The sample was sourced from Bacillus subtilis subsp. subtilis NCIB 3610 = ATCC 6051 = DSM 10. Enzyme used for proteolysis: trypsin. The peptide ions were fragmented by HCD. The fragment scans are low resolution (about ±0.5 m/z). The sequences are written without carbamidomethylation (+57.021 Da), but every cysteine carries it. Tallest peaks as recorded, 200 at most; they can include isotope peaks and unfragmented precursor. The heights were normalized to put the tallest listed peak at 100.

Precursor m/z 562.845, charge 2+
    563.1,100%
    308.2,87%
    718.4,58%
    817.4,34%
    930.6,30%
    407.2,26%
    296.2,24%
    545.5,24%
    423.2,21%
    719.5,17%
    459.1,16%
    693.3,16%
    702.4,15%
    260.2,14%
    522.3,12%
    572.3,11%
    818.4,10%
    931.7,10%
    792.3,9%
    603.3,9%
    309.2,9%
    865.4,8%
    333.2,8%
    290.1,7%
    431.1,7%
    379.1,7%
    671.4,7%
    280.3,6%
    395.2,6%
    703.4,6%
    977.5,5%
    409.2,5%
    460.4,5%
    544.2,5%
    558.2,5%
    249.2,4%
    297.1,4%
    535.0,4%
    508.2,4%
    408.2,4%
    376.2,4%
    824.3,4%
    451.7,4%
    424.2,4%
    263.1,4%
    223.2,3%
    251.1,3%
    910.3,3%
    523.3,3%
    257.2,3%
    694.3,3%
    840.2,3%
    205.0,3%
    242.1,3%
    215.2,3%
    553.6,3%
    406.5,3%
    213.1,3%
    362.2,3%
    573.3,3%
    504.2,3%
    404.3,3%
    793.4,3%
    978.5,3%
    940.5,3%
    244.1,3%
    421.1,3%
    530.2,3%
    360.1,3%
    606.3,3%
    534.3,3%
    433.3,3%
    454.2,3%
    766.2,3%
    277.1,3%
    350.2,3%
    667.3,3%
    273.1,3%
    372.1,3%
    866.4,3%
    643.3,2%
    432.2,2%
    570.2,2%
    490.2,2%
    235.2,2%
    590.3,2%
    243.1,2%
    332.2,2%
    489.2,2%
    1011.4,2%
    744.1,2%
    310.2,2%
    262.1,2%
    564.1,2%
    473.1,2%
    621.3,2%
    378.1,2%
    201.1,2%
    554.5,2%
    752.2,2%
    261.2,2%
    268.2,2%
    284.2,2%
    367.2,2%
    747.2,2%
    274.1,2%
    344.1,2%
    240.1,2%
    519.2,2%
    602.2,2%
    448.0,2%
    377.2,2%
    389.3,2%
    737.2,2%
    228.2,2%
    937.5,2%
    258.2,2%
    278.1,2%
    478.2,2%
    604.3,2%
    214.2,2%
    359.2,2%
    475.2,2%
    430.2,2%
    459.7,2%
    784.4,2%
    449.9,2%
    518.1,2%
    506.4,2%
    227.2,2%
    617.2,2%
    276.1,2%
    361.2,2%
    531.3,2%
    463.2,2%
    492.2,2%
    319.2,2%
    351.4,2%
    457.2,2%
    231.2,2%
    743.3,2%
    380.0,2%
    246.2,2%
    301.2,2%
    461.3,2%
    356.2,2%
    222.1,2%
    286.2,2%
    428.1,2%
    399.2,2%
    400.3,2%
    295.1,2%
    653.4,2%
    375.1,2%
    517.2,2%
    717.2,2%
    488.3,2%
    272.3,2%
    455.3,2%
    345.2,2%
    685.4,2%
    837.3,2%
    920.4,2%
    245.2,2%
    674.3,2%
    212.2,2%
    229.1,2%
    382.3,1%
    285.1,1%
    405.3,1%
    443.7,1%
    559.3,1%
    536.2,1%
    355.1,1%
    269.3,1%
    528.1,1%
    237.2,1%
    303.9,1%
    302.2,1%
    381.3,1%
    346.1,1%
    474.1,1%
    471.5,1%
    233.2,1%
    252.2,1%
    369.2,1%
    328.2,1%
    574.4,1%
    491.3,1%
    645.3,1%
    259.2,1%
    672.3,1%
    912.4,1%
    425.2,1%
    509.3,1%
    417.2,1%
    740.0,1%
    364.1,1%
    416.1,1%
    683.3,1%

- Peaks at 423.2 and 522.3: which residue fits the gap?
  It works out to 99.1, which fits valine (V) (residue mass 99.1).

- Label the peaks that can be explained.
  260.2 (y2 +LK) | 423.2 (y3 +Y) | 522.3 (y4 +V) | 718.4 (y6 +PV) | 817.4 (y7 +V) | 930.6 (y8 +I) | 308.2 (b3 +GHI) | 407.2 (b4 +V) | 603.3 (b6 +PV) | 702.4 (b7 +V) | 865.4 (b8 +Y) | 290.1 (b3-H2O) | 389.3 (b4-H2O) | 408.2 (b4 isotope) | 424.2 (y3 isotope) | 523.3 (y4 isotope) | 604.3 (b6 isotope) | 703.4 (b7 isotope) | 719.5 (y6 isotope) | 818.4 (y7 isotope) | 866.4 (b8 isotope) | 931.7 (y8 isotope)

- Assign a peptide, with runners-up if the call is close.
  GHIVPVVYLK
Estimated confidence: almost certain

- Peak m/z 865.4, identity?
  Identity of m/z 865.4: b8 - the first 8 residues (GHIVPVVY), charge 1+.

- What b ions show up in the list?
  b3, b4, b6, b7 and b8.

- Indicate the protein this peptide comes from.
  Chemotaxis protein CheA (cheA, P29072), residues 586 to 595.